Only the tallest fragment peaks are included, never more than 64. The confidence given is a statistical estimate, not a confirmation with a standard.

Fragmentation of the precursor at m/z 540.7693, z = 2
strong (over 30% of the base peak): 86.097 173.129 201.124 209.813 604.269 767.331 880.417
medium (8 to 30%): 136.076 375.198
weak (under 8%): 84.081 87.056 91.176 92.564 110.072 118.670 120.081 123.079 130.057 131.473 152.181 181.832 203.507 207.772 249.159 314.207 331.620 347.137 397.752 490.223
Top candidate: SIIYNDEAR
P(correct): 99%
Modifications: none; Molecular formula: C46H73N13O17; Precursor mass error: -0.6 ppm; Explained intensity: 75%; Cleavages seen: 5 of 8; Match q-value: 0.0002; Species: Synechocystis sp.; Neutral mass: 1079.524 Da; Residues whose order the peaks leave open: S1-I2, E7-R9
Matched peaks: 86.097 L/I immonium | 87.056 N immonium | 136.076 Y immonium | 173.129 a2+ | 201.124 b2+ | 314.207 b3+ | 375.198 y3+ | 490.223 y4+ | 604.269 y5+ | 767.331 y6+ | 880.417 y7+

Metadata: Taxonomy: Synechocystis sp. PCC 6803 substr. GT-I. The sample: strain: PCC 6803 substrain GT-I; material: cells; medium: BG-11; setting: turbidostat photobioreactor, artificial day-night light regime, 7% CO2. Digestion: trypsin. Instrument used: Q Exactive HF. Fragmentation used: HCD.